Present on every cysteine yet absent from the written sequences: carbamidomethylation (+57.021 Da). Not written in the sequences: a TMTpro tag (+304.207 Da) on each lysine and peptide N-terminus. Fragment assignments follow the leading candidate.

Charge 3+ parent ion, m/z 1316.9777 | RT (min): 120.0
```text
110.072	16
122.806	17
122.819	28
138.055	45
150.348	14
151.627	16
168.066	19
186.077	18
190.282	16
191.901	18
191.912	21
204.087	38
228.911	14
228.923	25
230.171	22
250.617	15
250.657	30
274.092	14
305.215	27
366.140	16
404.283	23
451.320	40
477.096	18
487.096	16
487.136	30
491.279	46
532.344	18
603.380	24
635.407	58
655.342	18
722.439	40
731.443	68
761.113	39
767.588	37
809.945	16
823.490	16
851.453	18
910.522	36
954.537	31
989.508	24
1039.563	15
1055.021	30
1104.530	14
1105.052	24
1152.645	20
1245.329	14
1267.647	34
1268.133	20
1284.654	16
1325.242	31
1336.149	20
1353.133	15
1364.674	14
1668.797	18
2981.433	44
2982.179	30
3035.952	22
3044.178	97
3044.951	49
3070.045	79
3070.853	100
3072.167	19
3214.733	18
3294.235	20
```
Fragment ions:
ion	m/z
y_1 +K	451.320
y_3 +PS	635.407
y_4 +S	722.439
y_5 +T	823.490
y_6 +S	910.522
y_7 +E	1039.563
y_8 +L	1152.645
y_20++	1267.647
y_21++ +H	1336.149
b_1 +V	404.283
b_2 +Q	532.344
b_3 +A	603.380
b_4 +Q	731.443
b_7-H3PO4	954.537
b_16-H3PO4++	989.508
b_17-H3PO4++	1055.021
immonium H	110.072
cleaved tag	305.215
Interpretation: VQAQPGS[Phospho]PEHSTLTEEMVFSQELESTSPSK (confidence 0.98)
Modified residues: phosphorylation on S7 | Formula: C154[13C]14H269N38[15N]4O62PS | Calculated mass: 3947.8997 Da | Explained intensity: 30% | Bonds covered: 13 of 29 | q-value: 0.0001 | Residues the ladder does not order: P5-E9, S11-E22, P28-S29

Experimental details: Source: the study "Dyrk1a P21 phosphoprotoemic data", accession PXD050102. The sample comes from Mus musculus. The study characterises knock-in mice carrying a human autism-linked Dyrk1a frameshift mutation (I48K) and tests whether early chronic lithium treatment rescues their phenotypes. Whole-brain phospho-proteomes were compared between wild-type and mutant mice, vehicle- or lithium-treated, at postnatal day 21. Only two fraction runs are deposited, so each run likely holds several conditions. Digestion was done with trypsin. Acquired on Orbitrap Fusion with HCD.